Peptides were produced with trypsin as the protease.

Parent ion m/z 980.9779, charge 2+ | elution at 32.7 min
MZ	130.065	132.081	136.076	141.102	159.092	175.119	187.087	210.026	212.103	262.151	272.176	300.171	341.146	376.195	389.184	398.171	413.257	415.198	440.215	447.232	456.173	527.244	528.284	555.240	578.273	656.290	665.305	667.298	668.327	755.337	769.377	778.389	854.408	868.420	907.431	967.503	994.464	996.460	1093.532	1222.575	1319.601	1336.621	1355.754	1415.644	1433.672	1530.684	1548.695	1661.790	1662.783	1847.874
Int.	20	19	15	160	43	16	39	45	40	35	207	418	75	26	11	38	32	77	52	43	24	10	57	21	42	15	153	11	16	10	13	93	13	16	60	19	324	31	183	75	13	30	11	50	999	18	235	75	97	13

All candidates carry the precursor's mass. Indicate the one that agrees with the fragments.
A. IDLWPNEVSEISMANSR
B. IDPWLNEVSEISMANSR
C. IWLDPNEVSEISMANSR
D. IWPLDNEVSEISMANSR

Final answer: C, IWLDPNEVSEISMANSR.

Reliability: near certain
Fragment ions:
| m/z | ion |
|---|---|
| 175.119 | y1 |
| 262.151 | y2 |
| 376.195 | y3 |
| 447.232 | y4 |
| 578.273 | y5 |
| 665.305 | y6 |
| 778.389 | y7 |
| 907.431 | y8 |
| 994.464 | y9 |
| 1093.532 | y10 |
| 1222.575 | y11 |
| 1336.621 | y12 |
| 1433.672 | y13 |
| 1548.695 | y14 |
| 1661.790 | y15 |
| 1847.874 | y16 |
| 300.171 | b2 |
| 413.257 | b3 |
| 528.284 | b4 |
| 868.420 | b7 |
| 1319.601 | y12-NH3 |
| 1530.684 | y14-H2O |
| 272.176 | a2 |
| 212.103 | int. PN |
| 341.146 | int. PNE |
| 415.198 | int. WLD |
| 440.215 | int. LDPN |
| 456.173 | int. DPNE |
| 527.244 | int. PNEVS |
| 656.290 | int. PNEVSE |
| 159.092 | imm(W) |
| 1662.783 | y15 13C |